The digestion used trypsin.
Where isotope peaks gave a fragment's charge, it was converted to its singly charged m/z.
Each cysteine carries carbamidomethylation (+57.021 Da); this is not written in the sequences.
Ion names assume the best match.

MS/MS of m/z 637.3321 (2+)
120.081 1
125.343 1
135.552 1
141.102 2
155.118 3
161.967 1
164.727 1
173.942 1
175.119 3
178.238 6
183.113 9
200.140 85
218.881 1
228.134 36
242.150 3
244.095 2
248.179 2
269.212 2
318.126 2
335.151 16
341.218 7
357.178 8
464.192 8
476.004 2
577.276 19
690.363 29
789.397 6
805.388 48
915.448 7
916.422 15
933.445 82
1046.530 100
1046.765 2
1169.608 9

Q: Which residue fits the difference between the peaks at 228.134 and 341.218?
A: Gap of 113.084 observed, consistent with residue mass 113.084 for leucine or isoleucine (L/I).

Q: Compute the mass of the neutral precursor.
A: Neutral mass = 2 × (m/z − 1.00728) = 1272.650 Da.

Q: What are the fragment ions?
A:
175.119	y1 +R
335.151	y2 +C
464.192	y3 +E
577.276	y4 +L
690.363	y5 +I
805.388	y6 +D
933.445	y7 +Q
1046.530	y8 +I
228.134	b2 +NI
341.218	b3 +I
318.126	y2-17
916.422	y7-17
200.140	a2
242.150	IQ internal
244.095	QD internal
357.178	IQD internal

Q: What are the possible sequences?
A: {"NIIQDILECR": "very high, 99%"}